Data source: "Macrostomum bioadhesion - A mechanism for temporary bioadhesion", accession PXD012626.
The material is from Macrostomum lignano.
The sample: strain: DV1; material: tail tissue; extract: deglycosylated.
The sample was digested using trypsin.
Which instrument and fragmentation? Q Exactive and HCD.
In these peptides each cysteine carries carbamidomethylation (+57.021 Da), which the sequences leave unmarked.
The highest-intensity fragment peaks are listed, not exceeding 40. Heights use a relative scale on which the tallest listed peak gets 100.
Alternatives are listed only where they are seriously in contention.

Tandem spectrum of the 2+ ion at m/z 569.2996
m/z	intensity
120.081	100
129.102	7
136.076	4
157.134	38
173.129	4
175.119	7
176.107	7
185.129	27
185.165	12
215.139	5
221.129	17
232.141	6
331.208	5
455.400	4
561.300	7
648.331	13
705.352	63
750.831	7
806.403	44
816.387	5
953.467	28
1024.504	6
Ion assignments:
y1 +R	175.119
y2 +G	232.141
y3 +V	331.208
y5 +TE	561.300
y6 +S	648.331
y7 +G	705.352
y8 +T	806.403
y9 +F	953.467
y10 +A	1024.504
b2 +LA	185.129
a2	157.134
Imm-F	120.081
Shortlist:
  LAFTGSTEVGR | 70%
  IAFTGSTEVGR | 30%
Measured neutral mass: 1136.585 Da